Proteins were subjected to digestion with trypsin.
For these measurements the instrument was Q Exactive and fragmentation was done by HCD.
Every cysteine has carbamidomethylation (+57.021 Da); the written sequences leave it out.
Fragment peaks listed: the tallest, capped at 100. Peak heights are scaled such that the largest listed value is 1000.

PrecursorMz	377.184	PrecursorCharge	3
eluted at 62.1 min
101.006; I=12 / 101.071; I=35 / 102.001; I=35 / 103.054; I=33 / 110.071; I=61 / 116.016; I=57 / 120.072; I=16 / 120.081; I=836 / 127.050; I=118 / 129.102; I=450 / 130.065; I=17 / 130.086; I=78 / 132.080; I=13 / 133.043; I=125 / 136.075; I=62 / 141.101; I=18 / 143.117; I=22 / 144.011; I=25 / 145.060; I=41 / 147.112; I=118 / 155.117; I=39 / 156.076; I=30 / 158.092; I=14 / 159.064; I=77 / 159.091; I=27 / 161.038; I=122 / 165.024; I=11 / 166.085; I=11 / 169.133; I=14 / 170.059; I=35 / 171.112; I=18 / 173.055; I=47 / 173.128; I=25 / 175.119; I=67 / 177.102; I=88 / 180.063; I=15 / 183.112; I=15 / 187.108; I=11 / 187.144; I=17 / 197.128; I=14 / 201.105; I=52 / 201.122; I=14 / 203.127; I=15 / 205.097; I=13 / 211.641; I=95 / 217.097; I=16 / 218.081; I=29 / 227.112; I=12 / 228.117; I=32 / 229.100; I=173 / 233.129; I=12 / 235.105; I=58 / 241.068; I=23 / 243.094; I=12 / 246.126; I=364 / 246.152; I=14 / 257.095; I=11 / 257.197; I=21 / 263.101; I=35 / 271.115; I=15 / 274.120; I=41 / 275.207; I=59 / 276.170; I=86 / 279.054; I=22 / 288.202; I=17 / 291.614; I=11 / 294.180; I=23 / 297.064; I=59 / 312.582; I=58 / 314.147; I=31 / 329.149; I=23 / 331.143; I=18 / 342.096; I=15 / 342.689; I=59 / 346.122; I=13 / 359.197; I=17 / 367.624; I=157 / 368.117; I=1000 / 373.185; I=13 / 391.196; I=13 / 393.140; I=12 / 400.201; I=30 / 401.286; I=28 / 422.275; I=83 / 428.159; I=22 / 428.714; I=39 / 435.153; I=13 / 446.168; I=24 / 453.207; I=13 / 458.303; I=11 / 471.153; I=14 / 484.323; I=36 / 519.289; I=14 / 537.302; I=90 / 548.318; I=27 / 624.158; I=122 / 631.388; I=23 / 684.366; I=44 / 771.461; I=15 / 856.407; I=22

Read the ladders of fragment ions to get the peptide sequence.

For precursor m/z 377.184 and charge 3+: neutral mass 1128.530 Da.

y ladder as read from the C-terminus, with water plus a proton (19.018) as the base:
y1 147.112: +128.094 = K
y2 275.207: +128.095 = K
y3 422.275: +147.068 = F
y4 537.302: +115.027 = D
y5 684.366: +147.064 = F
Step from the final y ion to the whole peptide (MH+): 445.17 = unidentified residues

b ions read from the N-terminal end; the starting point is a proton (1.007):
b2 274.120: +273.113 = a gap consistent with C(+57.02) + L/I, or S + W
b3 331.143: +57.023 = G
b4 446.168: +115.025 = D

Partial sequence: (273.113 Da)GDFDFKK.

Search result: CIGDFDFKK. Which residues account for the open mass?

273.113: C[+57.0215]I, 273.115 by calculation
The peptide's calculated mass is 1128.527 Da.

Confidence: very high, 99%
Assigned peaks: 120.081: Imm-F; 129.102: y1-H2O; 130.086: y1-NH3; 133.043: a1; 147.112: y1; 203.127: y3-NH3++; 211.641: y3++; 246.126: a2; 257.197: y2-H2O; 274.120: b2; 275.207: y2; 331.143: b3; 342.689: y5++; 391.196: y6-H2O++; 400.201: y6++; 422.275: y3; 428.159: b4-H2O; 428.714: y7++; 435.153: internal GDFD; 446.168: b4; 519.289: y4-H2O; 537.302: y4; 684.366: y5